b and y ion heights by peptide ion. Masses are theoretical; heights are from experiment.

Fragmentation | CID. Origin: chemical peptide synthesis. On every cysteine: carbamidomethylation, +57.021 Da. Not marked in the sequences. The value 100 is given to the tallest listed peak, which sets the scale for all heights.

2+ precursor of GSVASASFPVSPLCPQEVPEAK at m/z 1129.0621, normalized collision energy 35
mz: 444.245 | i: 20 | label: y4
mz: 543.314 | i: 4 | label: y5
mz: 672.356 | i: 5 | label: y6
mz: 707.336 | i: 6 | label: b8
mz: 727.371 | i: 2 | label: y13++
mz: 775.898 | i: 4 | label: y14++
mz: 849.432 | i: 7 | label: y15++
mz: 892.948 | i: 2 | label: y16++
mz: 897.468 | i: 22 | label: y8
mz: 903.457 | i: 4 | label: b10
mz: 928.467 | i: 2 | label: y17++
mz: 990.489 | i: 5 | label: b11
mz: 1007.501 | i: 2 | label: y19++
mz: 1057.498 | i: 9 | label: y9
mz: 1200.626 | i: 3 | label: b13
mz: 1267.635 | i: 33 | label: y11
mz: 1354.667 | i: 35 | label: y12
mz: 1360.657 | i: 11 | label: b14
mz: 1453.736 | i: 3 | label: y13
mz: 1550.788 | i: 100 | label: y14
mz: 1585.768 | i: 1 | label: b16
mz: 1697.857 | i: 8 | label: y15
mz: 1714.811 | i: 6 | label: b17
mz: 1784.889 | i: 6 | label: y16
mz: 1813.879 | i: 33 | label: b18

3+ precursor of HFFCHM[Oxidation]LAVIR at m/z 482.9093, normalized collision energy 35
mz: 175.119 | i: 7 | label: y1
mz: 216.605 | i: 3 | label: b3++
mz: 285.135 | i: 21 | label: b2
mz: 286.200 | i: 7 | label: y5++
mz: 288.203 | i: 7 | label: y2
mz: 296.620 | i: 1 | label: b4++
mz: 359.718 | i: 13 | label: y6++
mz: 365.150 | i: 46 | label: b5++
mz: 387.271 | i: 17 | label: y3
mz: 428.247 | i: 17 | label: y7++
mz: 432.203 | i: 4 | label: b3
mz: 438.668 | i: 100 | label: b6++
mz: 458.309 | i: 47 | label: y4
mz: 495.210 | i: 18 | label: b7++
mz: 508.262 | i: 8 | label: y8++
mz: 530.728 | i: 21 | label: b8++
mz: 571.393 | i: 55 | label: y5
mz: 580.262 | i: 12 | label: b9++
mz: 581.797 | i: 55 | label: y9++
mz: 592.234 | i: 12 | label: b4
mz: 636.804 | i: 8 | label: b10++
mz: 655.331 | i: 80 | label: y10++
mz: 718.428 | i: 18 | label: y6
mz: 729.293 | i: 16 | label: b5
mz: 855.487 | i: 3 | label: y7

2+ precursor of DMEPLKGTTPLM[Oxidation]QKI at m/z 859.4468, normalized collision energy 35
mz: 376.117 | i: 5 | label: b3
mz: 388.255 | i: 5 | label: y3
mz: 473.170 | i: 5 | label: b4
mz: 487.237 | i: 3 | label: b9++
mz: 535.291 | i: 8 | label: y4
mz: 566.823 | i: 8 | label: y10++
mz: 586.254 | i: 13 | label: b5
mz: 623.365 | i: 3 | label: y11++
mz: 648.375 | i: 5 | label: y5
mz: 665.823 | i: 3 | label: b12++
mz: 671.892 | i: 89 | label: y12++
mz: 714.349 | i: 13 | label: b6
mz: 729.852 | i: 3 | label: b13++
mz: 736.413 | i: 13 | label: y13++
mz: 745.428 | i: 50 | label: y6
mz: 771.371 | i: 13 | label: b7
mz: 793.899 | i: 29 | label: b14++
mz: 801.933 | i: 100 | label: y14++
mz: 846.475 | i: 13 | label: y7
mz: 872.418 | i: 5 | label: b8
mz: 947.523 | i: 5 | label: y8
mz: 973.466 | i: 32 | label: b9
mz: 1004.544 | i: 55 | label: y9
mz: 1132.639 | i: 11 | label: y10
mz: 1183.603 | i: 5 | label: b11
mz: 1330.638 | i: 8 | label: b12
mz: 1342.776 | i: 11 | label: y12
mz: 1458.697 | i: 8 | label: b13

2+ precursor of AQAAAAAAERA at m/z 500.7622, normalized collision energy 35
mz: 200.103 | i: 20 | label: b2
mz: 246.156 | i: 6 | label: y2
mz: 271.140 | i: 16 | label: b3
mz: 342.177 | i: 14 | label: b4
mz: 375.199 | i: 18 | label: y3
mz: 401.214 | i: 2 | label: y9++
mz: 413.214 | i: 21 | label: b5
mz: 446.236 | i: 29 | label: y4
mz: 456.238 | i: 100 | label: b10++
mz: 465.244 | i: 3 | label: y10++
mz: 484.251 | i: 25 | label: b6
mz: 517.273 | i: 37 | label: y5
mz: 555.289 | i: 18 | label: b7
mz: 588.310 | i: 42 | label: y6
mz: 626.326 | i: 12 | label: b8
mz: 659.347 | i: 32 | label: y7
mz: 730.384 | i: 29 | label: y8
mz: 755.368 | i: 7 | label: b9
mz: 801.421 | i: 58 | label: y9

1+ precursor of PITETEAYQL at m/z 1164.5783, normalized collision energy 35
mz: 423.224 | i: 8 | label: y3
mz: 441.234 | i: 12 | label: b4
mz: 494.261 | i: 5 | label: y4
mz: 542.282 | i: 14 | label: b5
mz: 623.304 | i: 3 | label: y5
mz: 671.325 | i: 26 | label: b6
mz: 724.351 | i: 45 | label: y6
mz: 742.362 | i: 76 | label: b7
mz: 853.394 | i: 4 | label: y7
mz: 905.425 | i: 98 | label: b8
mz: 954.441 | i: 6 | label: y8
mz: 1033.484 | i: 100 | label: b9

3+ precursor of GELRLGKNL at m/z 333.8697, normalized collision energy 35
mz: 187.071 | i: 15 | label: b2
mz: 187.624 | i: 1 | label: y3++
mz: 228.632 | i: 2 | label: b4++
mz: 272.676 | i: 1 | label: y5++
mz: 285.174 | i: 2 | label: b5++
mz: 350.727 | i: 4 | label: y6++
mz: 407.269 | i: 100 | label: y7++
mz: 431.261 | i: 2 | label: y4
mz: 434.754 | i: 2 | label: b8++
mz: 544.345 | i: 1 | label: y5

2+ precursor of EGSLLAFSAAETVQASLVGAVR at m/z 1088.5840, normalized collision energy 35
mz: 345.224 | i: 3 | label: y3
mz: 402.246 | i: 16 | label: y4
mz: 500.271 | i: 1 | label: b5
mz: 501.314 | i: 12 | label: y5
mz: 571.309 | i: 4 | label: b6
mz: 614.398 | i: 13 | label: y6
mz: 615.346 | i: 2 | label: y12++
mz: 650.865 | i: 4 | label: y13++
mz: 701.430 | i: 43 | label: y7
mz: 718.377 | i: 6 | label: b7
mz: 772.468 | i: 21 | label: y8
mz: 803.433 | i: 2 | label: y16++
mz: 805.409 | i: 10 | label: b8
mz: 876.446 | i: 6 | label: b9
mz: 895.494 | i: 7 | label: y18++
mz: 900.526 | i: 48 | label: y9
mz: 947.483 | i: 18 | label: b10
mz: 999.595 | i: 24 | label: y10
mz: 1024.063 | i: 20 | label: y21++
mz: 1076.526 | i: 5 | label: b11
mz: 1100.642 | i: 29 | label: y11
mz: 1177.573 | i: 7 | label: b12
mz: 1229.685 | i: 46 | label: y12
mz: 1276.642 | i: 14 | label: b13
mz: 1300.722 | i: 100 | label: y13
mz: 1371.759 | i: 47 | label: y14
mz: 1404.701 | i: 7 | label: b14
mz: 1458.791 | i: 32 | label: y15
mz: 1475.738 | i: 10 | label: b15
mz: 1562.770 | i: 9 | label: b16
mz: 1605.859 | i: 44 | label: y16
mz: 1675.854 | i: 1 | label: b17
mz: 1676.897 | i: 33 | label: y17
mz: 1774.922 | i: 17 | label: b18
mz: 1831.944 | i: 2 | label: b19
mz: 1903.065 | i: 1 | label: y19